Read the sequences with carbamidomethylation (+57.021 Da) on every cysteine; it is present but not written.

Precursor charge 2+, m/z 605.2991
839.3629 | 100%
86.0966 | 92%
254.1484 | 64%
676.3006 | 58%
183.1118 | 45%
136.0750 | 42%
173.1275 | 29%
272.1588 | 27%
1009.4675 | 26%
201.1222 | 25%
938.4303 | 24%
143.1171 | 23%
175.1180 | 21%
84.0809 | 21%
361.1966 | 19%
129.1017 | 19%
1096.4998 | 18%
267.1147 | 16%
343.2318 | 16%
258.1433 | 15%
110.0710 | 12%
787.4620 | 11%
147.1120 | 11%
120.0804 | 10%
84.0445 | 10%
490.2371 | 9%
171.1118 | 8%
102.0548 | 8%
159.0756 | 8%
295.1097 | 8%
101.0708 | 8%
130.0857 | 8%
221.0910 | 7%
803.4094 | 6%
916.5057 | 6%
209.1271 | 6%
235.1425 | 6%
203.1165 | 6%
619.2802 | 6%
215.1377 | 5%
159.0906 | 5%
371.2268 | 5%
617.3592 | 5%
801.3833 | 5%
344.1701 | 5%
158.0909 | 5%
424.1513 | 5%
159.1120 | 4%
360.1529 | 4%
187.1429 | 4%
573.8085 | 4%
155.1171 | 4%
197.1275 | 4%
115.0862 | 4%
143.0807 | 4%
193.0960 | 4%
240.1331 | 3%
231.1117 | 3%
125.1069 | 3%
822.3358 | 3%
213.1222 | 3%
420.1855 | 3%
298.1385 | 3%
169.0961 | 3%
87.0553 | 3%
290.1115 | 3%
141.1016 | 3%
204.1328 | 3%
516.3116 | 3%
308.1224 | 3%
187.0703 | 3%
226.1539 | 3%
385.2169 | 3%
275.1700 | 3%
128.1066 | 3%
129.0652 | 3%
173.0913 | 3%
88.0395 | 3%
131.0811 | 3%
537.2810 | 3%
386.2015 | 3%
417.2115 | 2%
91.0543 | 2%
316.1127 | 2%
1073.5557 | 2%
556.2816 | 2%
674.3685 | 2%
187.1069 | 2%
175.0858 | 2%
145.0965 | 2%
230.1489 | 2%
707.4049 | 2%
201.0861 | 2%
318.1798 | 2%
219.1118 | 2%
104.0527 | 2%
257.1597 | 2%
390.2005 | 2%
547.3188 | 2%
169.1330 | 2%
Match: LSAVYGEEWR (confident, 99%)
Formula: C55H80N14O17
Theoretical neutral mass: 1208.5826 Da
Intensity explained: 71%
Backbone bonds with an ion: 9 of 9
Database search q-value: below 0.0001
Measured neutral mass: 1208.584 Da
Stretches of unproven order: none
Identified fragments:
175.1180 y1+
361.1966 y2+
490.2371 y3+
619.2802 y4+
676.3006 y5+
839.3629 y6+
420.1855 y6++
938.4303 y7+
1009.4675 y8+
1096.4998 y9+
201.1222 b2+
272.1588 b3+
371.2268 b4+
158.0909 y1-NH3+
344.1701 y2-NH3+
822.3358 y6-NH3+
183.1118 b2-H2O+
254.1484 b3-H2O+
173.1275 a2+
343.2318 a4+
131.0811 int(SA-CO)
143.1171 int(AV-CO)
159.0756 int(SA)
171.1118 int(AV)
187.0703 int(GE)
193.0960 int(YG-CO)
221.0910 int(YG)
240.1331 int(SAV-H2O)
258.1433 int(SAV)
316.1127 int(GEE)
84.0445 imm(E-H2O)
86.0966 imm(L/I)
102.0548 imm(E)
136.0750 imm(Y)
159.0906 imm(W)

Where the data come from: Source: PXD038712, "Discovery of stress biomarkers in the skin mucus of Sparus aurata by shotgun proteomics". Sample species: Sparus aurata. Sample conditions: material: skin mucus; treatment: hypoxia. Proteolysis: trypsin. The instrument was Q Exactive.